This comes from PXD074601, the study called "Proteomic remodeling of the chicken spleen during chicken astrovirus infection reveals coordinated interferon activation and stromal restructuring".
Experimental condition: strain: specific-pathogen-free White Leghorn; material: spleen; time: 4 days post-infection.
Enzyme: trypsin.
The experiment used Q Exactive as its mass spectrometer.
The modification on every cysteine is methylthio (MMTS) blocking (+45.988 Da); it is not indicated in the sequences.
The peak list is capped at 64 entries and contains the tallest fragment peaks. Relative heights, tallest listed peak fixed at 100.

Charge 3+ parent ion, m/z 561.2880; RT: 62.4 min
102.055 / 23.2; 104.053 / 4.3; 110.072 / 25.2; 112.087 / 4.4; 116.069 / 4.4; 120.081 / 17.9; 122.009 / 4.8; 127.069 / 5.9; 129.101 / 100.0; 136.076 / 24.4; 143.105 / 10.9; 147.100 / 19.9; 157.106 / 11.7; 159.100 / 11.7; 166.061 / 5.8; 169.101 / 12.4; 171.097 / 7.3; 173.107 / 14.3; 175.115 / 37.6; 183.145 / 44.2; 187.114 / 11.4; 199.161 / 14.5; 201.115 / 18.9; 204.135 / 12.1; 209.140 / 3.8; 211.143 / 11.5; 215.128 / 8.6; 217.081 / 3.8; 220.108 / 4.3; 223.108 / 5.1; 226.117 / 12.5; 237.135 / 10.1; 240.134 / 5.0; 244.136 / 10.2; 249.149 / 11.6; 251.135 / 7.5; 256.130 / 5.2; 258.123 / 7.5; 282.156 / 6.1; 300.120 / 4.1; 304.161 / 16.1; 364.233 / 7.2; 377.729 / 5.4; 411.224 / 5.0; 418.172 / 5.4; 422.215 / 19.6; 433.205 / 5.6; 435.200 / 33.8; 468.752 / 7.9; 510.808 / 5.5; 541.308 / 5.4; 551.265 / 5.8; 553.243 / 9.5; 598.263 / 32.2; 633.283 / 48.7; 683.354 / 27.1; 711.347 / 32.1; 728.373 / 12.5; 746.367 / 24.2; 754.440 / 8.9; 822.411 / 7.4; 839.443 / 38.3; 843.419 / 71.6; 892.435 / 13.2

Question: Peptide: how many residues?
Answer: 13 residues.

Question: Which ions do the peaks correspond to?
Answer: y7 843.419 | y5 633.283 | b6 839.443 | b3 435.200 | b4 598.263 | b5 711.347 | a5 683.354 | Y immonium 136.076 | y6 746.367 | E immonium 102.055 | y7++ 422.215 | y2 304.161 | b7++ 468.752 | b6-NH3 822.411 | y3 433.205 | b3-NH3 418.172 | b6-H2O++ 411.224 | R-NH3 immonium 112.087

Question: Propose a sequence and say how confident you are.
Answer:
1. RYDYLKPIAEEER: high, 99%

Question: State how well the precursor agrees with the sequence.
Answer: The calculated m/z comes out at 561.2897, for an error of -2.9 ppm.